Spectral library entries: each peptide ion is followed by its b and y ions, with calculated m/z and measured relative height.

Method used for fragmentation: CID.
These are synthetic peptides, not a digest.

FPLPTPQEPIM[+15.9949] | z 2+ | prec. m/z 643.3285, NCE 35
[245.128:4] = b2
[279.137:11] = y2
[358.213:9] = b3
[376.190:90] = y3
[505.233:26] = y4
[556.313:61] = b5
[730.344:61] = y6
[781.424:32] = b7
[910.467:100] = b8
[928.444:19] = y8
[1007.520:4] = b9
[1120.604:87] = b10

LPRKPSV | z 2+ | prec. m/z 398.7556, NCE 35
[205.118:12] = y2
[211.144:4] = b2
[293.687:4] = y5^2
[296.700:12] = b5^2
[302.171:23] = y3
[340.216:42] = b6^2
[342.214:100] = y6^2
[367.245:13] = b3
[430.266:6] = y4
[495.340:38] = b4
[586.367:12] = y5
[592.393:4] = b5
[683.420:27] = y6

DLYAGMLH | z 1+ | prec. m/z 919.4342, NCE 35
[269.161:11] = y2
[392.182:4] = b3
[400.201:8] = y3
[457.223:24] = y4
[463.219:6] = b4
[520.240:41] = b5
[528.260:34] = y5
[651.281:100] = b6
[691.323:39] = y6
[764.365:77] = b7
[804.407:46] = y7

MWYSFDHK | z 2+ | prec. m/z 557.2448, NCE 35
[273.637:3] = y4^2
[284.172:7] = y2
[318.127:33] = b2
[399.199:5] = y3
[481.190:9] = b3
[484.192:2] = b7^2
[491.725:9] = y7^2
[546.267:4] = y4
[568.222:1] = b4
[633.299:23] = y5
[796.362:100] = y6
[830.318:6] = b6
[967.377:5] = b7
[982.442:12] = y7

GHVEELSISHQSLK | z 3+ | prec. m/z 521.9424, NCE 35
[195.088:20] = b2
[260.197:2] = y2
[276.624:3] = b5^2
[294.156:10] = b3
[306.677:5] = y5^2
[347.229:4] = y3
[350.193:11] = y6^2
[376.682:4] = b7^2
[406.735:6] = y7^2
[423.199:3] = b4
[433.224:2] = b8^2
[450.251:10] = y8^2
[475.287:8] = y4
[476.740:4] = b9^2
[506.793:9] = y9^2
[545.270:3] = b10^2
[552.241:8] = b5
[571.314:7] = y10^2
[609.299:6] = b11^2
[612.346:12] = y5
[635.836:37] = y11^2
[652.815:10] = b12^2
[665.325:7] = b6
[685.370:100] = y12^2
[699.378:32] = y6
[709.357:8] = b13^2
[752.357:11] = b7
[812.462:7] = y7
[865.441:2] = b8
[899.495:6] = y8
[952.473:2] = b9
[1012.579:2] = y9

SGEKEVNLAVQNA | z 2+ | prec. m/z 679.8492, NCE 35
[274.103:6] = b3
[315.658:3] = b6^2
[332.156:16] = y3
[502.262:24] = y5
[543.301:2] = y10^2
[607.822:5] = y11^2
[615.346:2] = y6
[630.309:100] = b6
[635.325:2] = b12^2
[636.333:4] = y12^2
[729.389:32] = y7
[744.352:14] = b7
[857.436:86] = b8
[957.500:12] = y9
[1027.542:16] = b10
[1085.595:9] = y10
[1214.638:4] = y11

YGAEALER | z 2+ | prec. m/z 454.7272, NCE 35
[175.119:11] = y1
[221.092:78] = b2
[292.129:41] = b3
[304.162:35] = y2
[309.166:2] = y5^2
[344.685:8] = y6^2
[373.196:7] = y7^2
[417.246:63] = y3
[421.172:40] = b4
[488.283:100] = y4
[492.209:14] = b5
[605.293:12] = b6
[617.325:87] = y5
[688.362:84] = y6
[734.336:8] = b7
[745.384:61] = y7

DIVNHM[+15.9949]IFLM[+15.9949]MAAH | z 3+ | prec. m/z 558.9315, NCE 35
[227.114:3] = y2
[229.118:8] = b2
[288.617:5] = y5^2
[298.151:3] = y3
[328.187:2] = b3
[345.159:10] = y6^2
[418.693:10] = y7^2
[420.208:6] = b7^2
[429.191:11] = y4
[442.230:1] = b4
[475.235:2] = y8^2
[493.742:16] = b8^2
[550.284:6] = b9^2
[576.227:24] = y5
[617.282:3] = y10^2
[623.802:14] = b10^2
[674.304:21] = y11^2
[689.311:33] = y6
[723.838:100] = y12^2
[724.840:23] = b12^2
[726.324:3] = b6
[760.359:9] = b13^2
[780.380:2] = y13^2
[836.379:15] = y7
[839.408:10] = b7
[986.476:5] = b8
[1099.560:1] = b9

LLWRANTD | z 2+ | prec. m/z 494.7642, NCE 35
[227.175:28] = b2
[235.092:13] = y2
[381.680:11] = y6^2
[413.255:6] = b3
[420.173:19] = y4
[428.245:53] = b7^2
[438.222:21] = y7^2
[569.356:6] = b4
[576.274:8] = y5
[640.393:8] = b5
[754.436:21] = b6
[762.353:100] = y6
[855.484:4] = b7
[875.437:4] = y7

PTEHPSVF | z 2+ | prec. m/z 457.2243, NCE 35
[166.086:24] = y1
[199.108:4] = b2
[265.155:22] = y2
[281.635:3] = b5^2
[325.151:18] = b6^2
[328.150:1] = b3
[352.187:22] = y3
[374.685:28] = b7^2
[449.239:100] = y4
[465.209:24] = b4
[562.262:1] = b5
[586.298:3] = y5
[649.294:45] = b6
[715.341:7] = y6
[748.362:41] = b7
[816.389:7] = y7

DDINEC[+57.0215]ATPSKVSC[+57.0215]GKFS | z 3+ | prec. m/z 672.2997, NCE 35
[231.061:3] = b2
[253.118:1] = y2
[343.152:2] = y6^2
[344.145:6] = b3
[438.235:2] = y4
[456.734:2] = y8^2
[458.188:4] = b4
[500.250:3] = y9^2
[548.776:27] = y10^2
[587.231:8] = b5
[598.265:7] = y5
[599.300:20] = y11^2
[616.267:6] = b11^2
[634.819:23] = y12^2
[665.801:1] = b12^2
[685.297:12] = y6
[709.317:3] = b13^2
[714.834:34] = y13^2
[747.261:4] = b6
[779.355:35] = y14^2
[784.366:6] = y7
[789.332:5] = b14^2
[818.299:7] = b7
[836.377:100] = y15^2
[881.890:6] = b16^2
[892.919:34] = y16^2
[912.461:4] = y8
[919.346:8] = b8
[955.425:24] = b17^2

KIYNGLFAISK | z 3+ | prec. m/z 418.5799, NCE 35
[147.113:6] = y1
[209.637:3] = y4^2
[234.145:22] = y2
[260.150:1] = b4^2
[283.171:40] = y5^2
[288.661:5] = b5^2
[339.713:11] = y6^2
[345.203:53] = b6^2
[347.229:15] = y3
[368.224:2] = y7^2
[405.250:3] = b3
[418.266:2] = y4
[454.255:14] = b8^2
[506.777:6] = y9^2
[510.797:6] = b9^2
[519.293:3] = b4
[554.313:8] = b10^2
[563.319:11] = y10^2
[565.334:100] = y5
[576.314:38] = b5
[678.419:3] = y6
[689.398:23] = b6
[836.466:2] = b7